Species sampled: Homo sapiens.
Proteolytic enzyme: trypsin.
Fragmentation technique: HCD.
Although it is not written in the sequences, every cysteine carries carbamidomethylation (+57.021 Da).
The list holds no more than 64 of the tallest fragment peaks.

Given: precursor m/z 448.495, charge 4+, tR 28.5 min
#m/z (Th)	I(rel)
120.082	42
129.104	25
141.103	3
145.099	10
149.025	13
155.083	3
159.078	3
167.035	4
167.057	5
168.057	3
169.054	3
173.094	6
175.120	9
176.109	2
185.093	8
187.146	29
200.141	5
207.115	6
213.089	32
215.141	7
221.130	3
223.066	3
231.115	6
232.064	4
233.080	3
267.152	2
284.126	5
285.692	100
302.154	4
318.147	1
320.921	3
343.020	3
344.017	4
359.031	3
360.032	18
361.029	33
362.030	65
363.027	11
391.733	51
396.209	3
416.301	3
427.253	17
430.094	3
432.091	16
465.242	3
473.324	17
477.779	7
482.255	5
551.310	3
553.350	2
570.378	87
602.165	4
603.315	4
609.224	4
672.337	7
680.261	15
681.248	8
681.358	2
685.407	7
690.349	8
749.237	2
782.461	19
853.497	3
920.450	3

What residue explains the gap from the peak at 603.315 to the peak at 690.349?
A gap of 87.034 fits serine (S), residue mass 87.032.

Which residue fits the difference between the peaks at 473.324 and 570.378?
The gap equals 97.054 and corresponds to proline (P), which has a residue mass of 97.053.

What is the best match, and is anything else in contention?
AKASSTGSFTAPDPGLKR, 99%

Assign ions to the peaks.
285.692 y5++
570.378 y5
391.733 y7++
120.082 imm F
213.089 int(PD)
782.461 y7
427.253 y8++
473.324 y4
145.099 int(TA-CO)
175.120 y1
690.349 b8
185.093 int(PD-CO)
685.407 y6
672.337 b8-H2O
477.779 y9++
173.094 int(TA)
200.141 b2
284.126 int(APD)
603.315 b7
551.310 y10++
416.301 y3
159.078 int(AS)
920.450 b10-H2O
155.083 int(PG)
853.497 y8
553.350 y5-NH3

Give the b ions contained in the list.
b2, b7 and b8.

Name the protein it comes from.
SURP and G-patch domain-containing protein 1 (SUGP1, Q8IWZ8), residues 319 to 336.

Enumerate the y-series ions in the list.
y1, y3, y4, y5, y6, y7, y8, y9 and y10.

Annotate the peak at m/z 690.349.
At m/z 690.349 the ion is b8, which denotes the first 8 residues (AKASSTGS), charge 1+.